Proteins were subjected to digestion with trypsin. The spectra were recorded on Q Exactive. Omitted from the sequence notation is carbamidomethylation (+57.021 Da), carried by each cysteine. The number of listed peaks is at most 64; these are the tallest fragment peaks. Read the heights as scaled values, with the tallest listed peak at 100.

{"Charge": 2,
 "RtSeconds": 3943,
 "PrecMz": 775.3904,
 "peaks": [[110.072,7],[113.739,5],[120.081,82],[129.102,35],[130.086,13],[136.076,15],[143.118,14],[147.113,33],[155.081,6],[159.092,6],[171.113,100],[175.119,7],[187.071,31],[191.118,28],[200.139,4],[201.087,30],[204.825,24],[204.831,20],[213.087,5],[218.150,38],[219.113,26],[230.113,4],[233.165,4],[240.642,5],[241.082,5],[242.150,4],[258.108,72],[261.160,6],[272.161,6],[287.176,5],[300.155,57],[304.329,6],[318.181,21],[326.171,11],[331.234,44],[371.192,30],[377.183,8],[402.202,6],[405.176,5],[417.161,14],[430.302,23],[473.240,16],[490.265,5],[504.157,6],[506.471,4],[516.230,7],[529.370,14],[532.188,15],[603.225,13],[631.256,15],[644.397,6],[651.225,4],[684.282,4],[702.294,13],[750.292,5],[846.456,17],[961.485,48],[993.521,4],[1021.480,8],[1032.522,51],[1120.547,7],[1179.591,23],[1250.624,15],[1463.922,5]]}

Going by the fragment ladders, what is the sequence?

The precursor m/z of 775.3904 at charge 2+ translates to a neutral mass of 1548.766 Da.

From a start of water plus a proton (19.018), the y ions read from the C-terminal end:
y1 147.113: +128.095 = K
y2 218.150: +71.037 = A
y3 331.234: +113.084 = L/I
y4 430.302: +99.068 = V
y5 529.370: +99.068 = V
y6 644.397: +115.027 = D
y8 846.456: +202.059 = maybe A + M, or D + S; order not shown
y9 961.485: +115.029 = a mass that would fit D
y10 1032.522: +71.037 = A
y11 1179.591: +147.069 = F
y12 1250.624: +71.033 = A
Final y -> MH+: 299.15 = maybe L/I + W; order not shown

b ladder (N-terminus first), start = proton (1.007):
b2 171.113: +170.106 = maybe A + V, or G + L/I; order not shown
b3 300.155: +129.042 = E
b4 371.192: +71.037 = A

Reading, N- to C-terminus: [170.106]EAFA[115.029][202.059]DVVLAK (unresolved stretches are given as masses). Leu and Ile weigh the same, so both are written L.

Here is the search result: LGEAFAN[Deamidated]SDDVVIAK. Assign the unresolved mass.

LG accounts for the 170.106 gap (calc. 170.106).
N[Deamidated] accounts for the 115.029 gap (calc. 115.027).
SD accounts for the 202.059 gap (calc. 202.059).
The peptide's calculated mass is 1548.767 Da.

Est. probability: 99%
Explained peaks: y1 +K (147.113), y2 +A (218.150), y3 +I (331.234), y4 +V (430.302), y5 +V (529.370), y6 +D (644.397), y8 +SD (846.456), y9 +N[Deamidated] (961.485), y10 +A (1032.522), y11 +F (1179.591), y12 +A (1250.624), b2 +LG (171.113), b3 +E (300.155), b4 +A (371.192), y1-H2O (129.102), y1-NH3 (130.086), y2-H2O (200.139), a2 (143.118), a3 (272.161), internal GE (187.071), internal AF-CO (191.118), internal EA (201.087), internal AF (219.113), internal GEA (258.108), internal GEAF (405.176), internal SDDV (417.161), imm F (120.081)